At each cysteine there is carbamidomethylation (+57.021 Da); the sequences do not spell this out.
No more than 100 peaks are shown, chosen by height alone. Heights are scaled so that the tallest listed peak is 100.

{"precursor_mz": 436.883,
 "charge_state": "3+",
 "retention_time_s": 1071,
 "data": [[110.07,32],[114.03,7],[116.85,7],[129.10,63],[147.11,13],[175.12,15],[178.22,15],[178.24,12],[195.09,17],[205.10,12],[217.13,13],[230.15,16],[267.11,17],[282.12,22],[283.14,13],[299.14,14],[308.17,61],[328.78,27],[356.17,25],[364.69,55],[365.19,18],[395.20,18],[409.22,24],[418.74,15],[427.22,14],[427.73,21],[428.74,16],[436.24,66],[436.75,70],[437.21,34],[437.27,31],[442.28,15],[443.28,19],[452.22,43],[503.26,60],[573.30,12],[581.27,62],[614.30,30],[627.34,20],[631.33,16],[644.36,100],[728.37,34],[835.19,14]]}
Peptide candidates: {"HGSLGEPQGNQGK": "very strong, 99%"}
Modified residues: none | Matched intensity: 43% | Precursor neutral mass: 1307.627 Da | Peptide ends: one end was not made by the enzyme | Residues whose order the peaks leave open: H1-G2, G9-G12
Ions assigned:
m/z 147.11: y1
m/z 503.26: y5
m/z 631.33: y6
m/z 728.37: y7
m/z 364.69: y7(2+)
m/z 195.09: b2
m/z 282.12: b3
m/z 395.20: b4
m/z 452.22: b5
m/z 581.27: b6
m/z 129.10: y1-18
m/z 614.30: y6-17
m/z 356.17: y7-17(2+)
m/z 283.14: internal PQG
m/z 110.07: immonium H
m/z 365.19: y7(2+) iso1

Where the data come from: Digestion of the proteins employed trypsin. Fragmentation: HCD; instrument: Orbitrap Fusion Lumos.